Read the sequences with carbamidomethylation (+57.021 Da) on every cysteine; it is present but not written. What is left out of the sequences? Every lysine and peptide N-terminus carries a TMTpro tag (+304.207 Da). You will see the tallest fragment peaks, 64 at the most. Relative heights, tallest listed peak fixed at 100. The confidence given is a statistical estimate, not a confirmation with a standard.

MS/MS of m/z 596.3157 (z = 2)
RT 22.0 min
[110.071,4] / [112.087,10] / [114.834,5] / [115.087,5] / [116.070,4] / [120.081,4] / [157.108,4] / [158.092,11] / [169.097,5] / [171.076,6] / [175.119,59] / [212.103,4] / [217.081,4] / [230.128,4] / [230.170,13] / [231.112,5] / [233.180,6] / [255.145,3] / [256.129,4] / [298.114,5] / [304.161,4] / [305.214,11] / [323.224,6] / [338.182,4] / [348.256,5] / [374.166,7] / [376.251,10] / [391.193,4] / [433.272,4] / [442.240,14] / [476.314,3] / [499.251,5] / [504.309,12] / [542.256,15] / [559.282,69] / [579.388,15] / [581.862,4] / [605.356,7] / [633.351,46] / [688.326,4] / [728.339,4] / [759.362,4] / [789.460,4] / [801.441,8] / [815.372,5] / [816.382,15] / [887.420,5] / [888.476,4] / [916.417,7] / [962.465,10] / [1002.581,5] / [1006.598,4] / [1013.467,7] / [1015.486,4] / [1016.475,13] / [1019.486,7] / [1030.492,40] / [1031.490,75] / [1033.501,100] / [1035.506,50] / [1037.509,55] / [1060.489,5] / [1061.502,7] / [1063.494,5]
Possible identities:
1. AGAEPASER	confident
Formula: C43[13C]7H83N13[15N]2O18
Precursor error: -4.0 ppm
Matched intensity: 38%
Cleavages seen: 7 of 8
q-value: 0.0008
Neutral mass: 1190.617 Da
Order taken from the database: P5-A6
Marked peaks:
* 559.282 = y5+
* 175.119 = y1+
* 633.351 = b4+
* 542.256 = y5-NH3+
* 816.382 = y8+
* 504.309 = b3+
* 305.214 = tag ion
* 158.092 = y1-NH3+
* 112.087 = Imm-R-NH3
* 376.251 = b1+
* 801.441 = b6+
* 605.356 = a4+
* 374.166 = y3-NH3+
* 348.256 = a1+
* 256.129 = internal PAS
* 433.272 = b2+
* 391.193 = y3+
* 304.161 = y2+
* 888.476 = b7+
* 688.326 = y6+
* 759.362 = y7+
* 157.108 = y1-H2O+
* 476.314 = a3+

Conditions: The sample derives from Homo sapiens. The peptides result from digestion with trypsin. Peptides were fragmented with HCD and the spectra were recorded on Orbitrap Exploris 480.